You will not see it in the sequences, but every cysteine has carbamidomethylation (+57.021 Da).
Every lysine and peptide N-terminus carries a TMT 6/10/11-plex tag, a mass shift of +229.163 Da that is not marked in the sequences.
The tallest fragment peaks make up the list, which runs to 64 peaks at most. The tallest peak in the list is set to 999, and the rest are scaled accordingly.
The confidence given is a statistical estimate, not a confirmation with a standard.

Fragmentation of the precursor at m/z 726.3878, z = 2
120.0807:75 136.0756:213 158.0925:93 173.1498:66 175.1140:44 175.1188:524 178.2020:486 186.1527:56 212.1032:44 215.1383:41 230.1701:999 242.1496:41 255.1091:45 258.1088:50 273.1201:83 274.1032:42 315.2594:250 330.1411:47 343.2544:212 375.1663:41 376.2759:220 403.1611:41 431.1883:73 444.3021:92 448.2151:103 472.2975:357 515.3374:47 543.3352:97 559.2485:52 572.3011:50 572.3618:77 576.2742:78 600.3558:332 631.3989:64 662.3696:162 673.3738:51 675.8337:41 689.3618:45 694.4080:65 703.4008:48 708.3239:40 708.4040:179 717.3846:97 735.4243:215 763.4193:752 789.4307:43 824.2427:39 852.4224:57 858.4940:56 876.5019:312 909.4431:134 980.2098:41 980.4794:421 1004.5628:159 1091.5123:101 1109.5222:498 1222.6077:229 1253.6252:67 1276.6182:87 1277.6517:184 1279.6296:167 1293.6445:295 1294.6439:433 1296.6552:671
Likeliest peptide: IEAGYIQTGDR
Match confidence: near certain, 99%
Modified residues: only the fixed ones
Precursor mass error: -0.6 ppm
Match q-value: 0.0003
Species: Mus musculus
Residues the ladder does not order: T8-D10
Interpreted peaks: y1 +R 175.1188 | y4 +TGD 448.2151 | y5 +Q 576.2742 | y6 +I 689.3618 | y7 +Y 852.4224 | y8 +G 909.4431 | y9 +A 980.4794 | y10 +E 1109.5222 | b1 +I 343.2544 | b2 +E 472.2975 | b3 +A 543.3352 | b4 +G 600.3558 | b5 +Y 763.4193 | b6 +I 876.5019 | b7 +Q 1004.5628 | b10 +TGD 1277.6517 | y1-NH3 158.0925 | y2-NH3 273.1201 | y3-NH3 330.1411 | y4-NH3 431.1883 | y5-NH3 559.2485 | y10-H2O 1091.5123 | b6-H2O 858.4940 | a1 315.2594 | a2 444.3021 | a3 515.3374 | a4 572.3618 | a5 735.4243 | prec-H2O 2+ 717.3846 | IQ internal 242.1496 | EAG internal 258.1088 | TGD internal 274.1032 | immonium Y 136.0756 | cleaved tag 230.1701

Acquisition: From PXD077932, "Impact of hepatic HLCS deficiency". The specimen is from Mus musculus. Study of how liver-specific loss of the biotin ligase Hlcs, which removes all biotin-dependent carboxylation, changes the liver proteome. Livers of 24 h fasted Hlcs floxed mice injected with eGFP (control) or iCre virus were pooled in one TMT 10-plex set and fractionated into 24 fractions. Sample conditions: run type: fraction series; material: liver; genotype: Hlcs floxed; time: 24 h fasted; tmt mix: eGFP-injected control and iCre-injected Hlcs liver knockout; fraction: 16. Proteins were subjected to digestion with trypsin. Recorded with HCD fragmentation (instrument: Orbitrap Fusion Lumos).